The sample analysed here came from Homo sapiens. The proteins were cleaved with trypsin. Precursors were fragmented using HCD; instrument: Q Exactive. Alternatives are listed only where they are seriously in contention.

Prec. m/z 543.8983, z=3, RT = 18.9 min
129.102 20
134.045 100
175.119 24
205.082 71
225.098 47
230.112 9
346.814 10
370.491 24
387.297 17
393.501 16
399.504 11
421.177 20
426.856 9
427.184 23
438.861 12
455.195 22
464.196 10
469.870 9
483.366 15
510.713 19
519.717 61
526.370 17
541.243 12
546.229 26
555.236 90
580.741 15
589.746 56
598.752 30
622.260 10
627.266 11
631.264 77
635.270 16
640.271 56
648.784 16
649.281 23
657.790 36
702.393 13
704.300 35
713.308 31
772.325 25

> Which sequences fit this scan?
HSWSHHHEASTQAD
Certainty: almost certain

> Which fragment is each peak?
134.045 → y1
205.082 → y2
225.098 → b2
635.270 → b5
772.325 → b6
455.195 → b7^2
519.717 → b8^2
555.236 → b9^2
598.752 → b10^2
649.281 → b11^2
713.308 → b12^2
510.713 → b8-18^2
546.229 → b9-18^2
589.746 → b10-18^2
640.271 → b11-18^2
704.300 → b12-18^2
230.112 → internal TQ